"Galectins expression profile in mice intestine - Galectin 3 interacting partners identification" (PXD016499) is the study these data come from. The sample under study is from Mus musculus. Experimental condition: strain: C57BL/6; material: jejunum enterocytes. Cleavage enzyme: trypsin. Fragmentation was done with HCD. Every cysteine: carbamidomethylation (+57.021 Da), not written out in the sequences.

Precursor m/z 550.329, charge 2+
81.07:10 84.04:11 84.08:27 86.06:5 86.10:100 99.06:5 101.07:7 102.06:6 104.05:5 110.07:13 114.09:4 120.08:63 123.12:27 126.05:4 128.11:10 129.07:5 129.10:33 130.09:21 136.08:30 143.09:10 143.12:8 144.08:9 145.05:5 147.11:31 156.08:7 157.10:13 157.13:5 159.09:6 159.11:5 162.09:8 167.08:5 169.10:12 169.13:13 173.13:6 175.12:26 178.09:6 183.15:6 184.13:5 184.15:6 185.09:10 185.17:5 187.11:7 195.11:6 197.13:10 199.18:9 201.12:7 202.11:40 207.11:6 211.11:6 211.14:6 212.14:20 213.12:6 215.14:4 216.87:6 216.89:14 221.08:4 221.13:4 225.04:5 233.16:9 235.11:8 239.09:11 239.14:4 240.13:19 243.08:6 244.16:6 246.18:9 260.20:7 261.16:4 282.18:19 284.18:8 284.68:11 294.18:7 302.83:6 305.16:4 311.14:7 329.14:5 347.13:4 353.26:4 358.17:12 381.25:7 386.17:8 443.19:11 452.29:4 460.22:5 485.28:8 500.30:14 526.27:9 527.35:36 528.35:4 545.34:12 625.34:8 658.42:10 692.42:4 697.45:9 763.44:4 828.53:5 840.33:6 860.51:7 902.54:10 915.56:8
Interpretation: (+42.01)-AASGLLSIGLR 60%; or anything else 40%
Neutral mass: 1098.643 Da
Fragment ions: 175.12: y1 +R, 545.34: y5, 658.42: y6 +L, 828.53: y8 +GL, 915.56: y9 +S, 185.09: b2 +(+42.01)-AA, 329.14: b4 +SG, 485.28: y10-NH3²⁺, 167.08: b2-H2O, 311.14: b4-H2O, 86.06: a1, 157.10: a2, 86.10: Imm-L/I